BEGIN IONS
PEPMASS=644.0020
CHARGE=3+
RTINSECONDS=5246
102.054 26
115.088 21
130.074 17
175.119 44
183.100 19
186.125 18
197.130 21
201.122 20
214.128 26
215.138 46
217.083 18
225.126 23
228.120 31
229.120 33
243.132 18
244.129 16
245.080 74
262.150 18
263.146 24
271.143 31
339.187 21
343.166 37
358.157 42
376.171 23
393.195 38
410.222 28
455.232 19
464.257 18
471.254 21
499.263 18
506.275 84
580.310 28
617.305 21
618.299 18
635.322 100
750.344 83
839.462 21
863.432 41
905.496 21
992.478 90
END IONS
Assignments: 175.119 y1+; 262.150 y2+; 393.195 y3+; 506.275 y4+; 635.322 y5+; 750.344 y6+; 863.432 y7+; 992.478 y8+; 271.143 b3+; 839.462 b8+; 376.171 y3-NH3+; 617.305 y5-H2O+; 618.299 y5-NH3+; 580.310 b6-NH3+; 115.088 a2+; 201.122 internal VE-CO; 229.120 internal VE; 102.054 imm(E)
Suggested sequence: AAQLNVELVELDELMSR 0.99
PTMs: none | Precursor error: -1.8 ppm | Backbone bonds with an ion: 10 of 16 | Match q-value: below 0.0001 | From protein: D-3-phosphoglycerate dehydrogenase (Cgl1284, Q8NQY7) | Protein positions: 182-198 | Measured neutral mass: 1928.984 Da

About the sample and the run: The sample analysed here came from Corynebacterium glutamicum ATCC 13032. The sample: strain: ATCC 13032; genotype: wild type; material: cells; medium: glucose minimal medium; time: late exponential phase; treatment: regular iron; dose: 36 µM iron. Digest: trypsin. Spectrometer: TripleTOF 6600.